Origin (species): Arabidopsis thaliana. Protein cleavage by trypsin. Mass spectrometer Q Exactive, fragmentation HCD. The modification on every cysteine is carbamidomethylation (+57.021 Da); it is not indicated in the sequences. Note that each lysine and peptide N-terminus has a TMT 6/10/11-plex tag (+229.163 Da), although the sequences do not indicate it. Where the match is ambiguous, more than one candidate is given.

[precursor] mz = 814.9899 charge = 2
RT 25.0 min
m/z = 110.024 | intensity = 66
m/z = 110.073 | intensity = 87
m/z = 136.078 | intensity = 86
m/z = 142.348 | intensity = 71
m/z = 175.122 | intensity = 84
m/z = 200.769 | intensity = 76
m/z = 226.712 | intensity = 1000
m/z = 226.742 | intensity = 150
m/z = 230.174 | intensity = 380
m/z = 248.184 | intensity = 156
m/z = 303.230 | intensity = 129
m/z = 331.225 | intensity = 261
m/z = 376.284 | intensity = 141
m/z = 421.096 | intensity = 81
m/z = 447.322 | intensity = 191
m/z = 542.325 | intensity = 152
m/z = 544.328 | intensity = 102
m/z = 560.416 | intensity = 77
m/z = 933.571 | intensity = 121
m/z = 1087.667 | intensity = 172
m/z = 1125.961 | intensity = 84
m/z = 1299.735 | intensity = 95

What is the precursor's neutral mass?
1627.965 Da, where the mass equals 2 times (m/z − 1.00728).

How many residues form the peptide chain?
11 residues long.

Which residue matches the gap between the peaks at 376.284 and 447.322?
With a residue mass of 71.037, alanine (A) matches the gap of 71.038.

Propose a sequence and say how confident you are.
TPNPGPEFIAK
Estimated probability: 0.99
Could also be: none found

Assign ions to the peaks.
230.174 is tag ion | 303.230 is a1 | 331.225 is b1 | 376.284 is y1 | 447.322 is y2 | 542.325 is b3 | 544.328 is y8++ | 560.416 is y3 | 933.571 is y6 | 1087.667 is y8

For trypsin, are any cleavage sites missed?
Missed sites: 0.

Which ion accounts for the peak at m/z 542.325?
m/z 542.325: b3, the first 3 residues (TPN), charge 1+.